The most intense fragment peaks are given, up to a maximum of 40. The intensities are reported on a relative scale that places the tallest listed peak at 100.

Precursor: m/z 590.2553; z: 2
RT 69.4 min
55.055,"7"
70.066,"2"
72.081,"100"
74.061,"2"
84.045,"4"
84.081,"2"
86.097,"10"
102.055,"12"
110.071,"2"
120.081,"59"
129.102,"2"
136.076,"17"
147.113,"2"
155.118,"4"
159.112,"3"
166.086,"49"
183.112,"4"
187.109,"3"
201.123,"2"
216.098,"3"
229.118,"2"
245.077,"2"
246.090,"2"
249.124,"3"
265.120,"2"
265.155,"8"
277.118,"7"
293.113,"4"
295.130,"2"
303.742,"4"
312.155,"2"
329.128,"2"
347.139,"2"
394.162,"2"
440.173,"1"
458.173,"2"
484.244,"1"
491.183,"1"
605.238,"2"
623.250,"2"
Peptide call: FEMNTYEVF 95%
Modified residues: none
Bond coverage: 4 of 8
From protein: Threonine dehydrogenase or Mannitol dehydrogenase (Mdh) (FTRO_0013510, A0A3F3GZ18)
Location: 264-272
Observed mass: 1178.496 Da
Specificity: one end was not made by the enzyme
Matched peaks: {"imm. V": 72.081, "imm. T": 74.061, "imm. E-18": 84.045, "imm. E": 102.055, "imm. F": 120.081, "imm. Y": 136.076, "y1": 166.086, "internal EV-28": 201.123, "internal NT": 216.098, "internal EV": 229.118, "internal MN": 246.090, "a2": 249.124, "internal TY": 265.120, "y2": 265.155, "b2": 277.118, "internal YE": 293.113, "internal MNT-18": 329.128, "internal MNT": 347.139, "internal TYE": 394.162, "b5-18": 605.238, "b5": 623.250}

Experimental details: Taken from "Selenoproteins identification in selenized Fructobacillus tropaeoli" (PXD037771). Biological source: Fructobacillus tropaeoli. Protein digestion was performed with trypsin. Spectra from Q Exactive HF, fragmentation method HCD.